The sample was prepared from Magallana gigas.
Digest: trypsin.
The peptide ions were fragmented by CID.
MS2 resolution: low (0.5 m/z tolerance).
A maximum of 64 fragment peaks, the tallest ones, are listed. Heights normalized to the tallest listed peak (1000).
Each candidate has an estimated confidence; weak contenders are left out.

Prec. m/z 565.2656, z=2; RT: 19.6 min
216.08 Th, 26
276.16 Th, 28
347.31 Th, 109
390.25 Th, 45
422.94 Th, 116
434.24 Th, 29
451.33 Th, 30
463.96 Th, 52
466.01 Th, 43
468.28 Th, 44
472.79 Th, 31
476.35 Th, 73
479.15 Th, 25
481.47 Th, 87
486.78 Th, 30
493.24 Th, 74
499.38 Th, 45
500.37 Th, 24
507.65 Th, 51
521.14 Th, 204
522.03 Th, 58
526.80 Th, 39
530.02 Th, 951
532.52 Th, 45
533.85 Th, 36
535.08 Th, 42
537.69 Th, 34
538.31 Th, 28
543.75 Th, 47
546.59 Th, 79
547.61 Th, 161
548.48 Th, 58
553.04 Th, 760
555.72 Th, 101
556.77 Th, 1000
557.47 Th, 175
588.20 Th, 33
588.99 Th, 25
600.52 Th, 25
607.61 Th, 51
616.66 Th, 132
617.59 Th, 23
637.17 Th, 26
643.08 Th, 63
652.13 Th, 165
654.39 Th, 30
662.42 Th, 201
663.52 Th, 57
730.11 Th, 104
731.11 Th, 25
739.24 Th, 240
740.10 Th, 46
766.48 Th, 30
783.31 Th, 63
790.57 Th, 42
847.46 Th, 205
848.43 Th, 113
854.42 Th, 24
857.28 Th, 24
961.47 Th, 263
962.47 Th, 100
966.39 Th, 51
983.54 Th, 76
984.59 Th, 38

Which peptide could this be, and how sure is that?
APNGQWEAEK
Conf.: near certain, 99%

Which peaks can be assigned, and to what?
y(2) (276.16), y(3) (347.31), b(5)-NH3 (451.33), b(5) (468.28), y(4) (476.35), y(8)++ (481.47), y(9)++ (530.02), b(6) (654.39), y(5) (662.42), y(5) iso1 (663.52), b(7)-NH3 (766.48), y(7) (847.46), y(7) iso1 (848.43), b(8) (854.42), y(8) (961.47), y(8) iso1 (962.47), b(9)-NH3 (966.39), b(9) (983.54), b(9) iso1 (984.59)

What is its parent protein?
Methanethiol oxidase (CGI_10018510, K1QI40), residues 278 to 287 (not unique: other genes encoding it, 8).

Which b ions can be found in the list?
b5, b6, b8 and b9.

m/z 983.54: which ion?
Ion: b(9). m/z: 983.54. Corresponds to the first 9 residues (APNGQWEAE), charge 1+.

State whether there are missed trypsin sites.
Zero missed sites.